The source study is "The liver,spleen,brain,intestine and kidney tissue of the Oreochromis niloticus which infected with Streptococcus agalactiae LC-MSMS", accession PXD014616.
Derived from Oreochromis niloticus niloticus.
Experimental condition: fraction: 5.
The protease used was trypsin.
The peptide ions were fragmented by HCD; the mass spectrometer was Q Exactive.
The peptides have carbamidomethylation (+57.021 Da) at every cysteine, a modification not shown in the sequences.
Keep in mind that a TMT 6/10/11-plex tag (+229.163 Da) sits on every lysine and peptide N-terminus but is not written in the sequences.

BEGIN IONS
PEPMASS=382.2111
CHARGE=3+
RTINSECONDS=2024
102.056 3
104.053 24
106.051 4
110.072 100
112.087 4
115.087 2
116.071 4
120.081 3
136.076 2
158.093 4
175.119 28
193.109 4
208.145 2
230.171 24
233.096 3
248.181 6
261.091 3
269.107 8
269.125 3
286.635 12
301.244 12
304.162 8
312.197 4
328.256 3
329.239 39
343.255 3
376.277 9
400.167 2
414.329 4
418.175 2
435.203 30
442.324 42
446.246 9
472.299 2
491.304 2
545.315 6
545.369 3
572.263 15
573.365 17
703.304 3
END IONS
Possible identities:
  VLMHMER: 99%
Mods: only the fixed ones
Molecular formula: C46[13C]4H86N13[15N]O12S2
Calculated mass: 1143.6096 Da
Mass error: +1.7 ppm
Bond coverage: 6 of 6
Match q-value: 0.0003
Measured neutral mass: 1143.611 Da
Order taken from the database: none
Peak assignments:
175.12 → y1+
304.16 → y2+
435.20 → y3+
572.26 → y4+
286.64 → y4++
703.30 → y5+
329.24 → b1+
442.32 → b2+
573.37 → b3+
158.09 → y1-NH3+
418.18 → y3-NH3+
301.24 → a1+
414.33 → a2+
545.37 → a3+
233.10 → ME-CO internal
261.09 → ME internal
269.11 → MH internal
102.06 → imm. E
104.05 → imm. M
110.07 → imm. H
112.09 → imm. R-NH3
230.17 → tag ion